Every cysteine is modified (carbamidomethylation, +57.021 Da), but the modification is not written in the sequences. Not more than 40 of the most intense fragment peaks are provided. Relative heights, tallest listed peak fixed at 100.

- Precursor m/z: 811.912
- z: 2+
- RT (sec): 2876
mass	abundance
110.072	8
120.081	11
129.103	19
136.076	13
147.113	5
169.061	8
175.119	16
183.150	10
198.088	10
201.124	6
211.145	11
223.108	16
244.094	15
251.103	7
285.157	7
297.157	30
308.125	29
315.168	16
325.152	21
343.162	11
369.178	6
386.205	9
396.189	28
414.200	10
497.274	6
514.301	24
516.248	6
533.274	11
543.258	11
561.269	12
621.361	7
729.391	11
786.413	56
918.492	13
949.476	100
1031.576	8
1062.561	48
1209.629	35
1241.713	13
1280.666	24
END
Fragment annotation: y1 +R = 175.119; y4 +PIE = 514.301; y6 +SQ = 729.391; y7 +G = 786.413; y8 +Y = 949.476; y9 +I = 1062.561; y10 +F = 1209.629; y11 +A = 1280.666; b3 +EGG = 244.094; b4 +V = 343.162; b5 +A = 414.200; b6 +F = 561.269; y4-NH3 = 497.274; b2-H2O = 169.061; b4-H2O = 325.152; b5-H2O = 396.189; b6-H2O = 543.258; a4 = 315.168; a5 = 386.205; a6 = 533.274; internal PI-CO = 183.150; internal PI = 211.145; internal GGVA = 285.157; internal YGS = 308.125; imm F = 120.081; imm Y = 136.076
Candidate peptides:
1) EGGVAFIYGSQPIER: confident, 99%
Mods: none | Backbone bonds with an ion: 9 of 14 | Measured neutral mass: 1621.809 Da | Order not shown by the fragments: E1-G3, S10-Q11, P12-E14

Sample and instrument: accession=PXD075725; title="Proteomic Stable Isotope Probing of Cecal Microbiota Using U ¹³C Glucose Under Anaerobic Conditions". Sample details: organism: mouse cecal microbiota; treatment: 100% U-13C glucose labelling; medium: deoxygenated M9 medium with 0.3 g/L sodium thioglycolate; setting: anaerobic incubation. Digestion enzyme: trypsin. Run on Orbitrap Fusion Lumos, fragmented with HCD.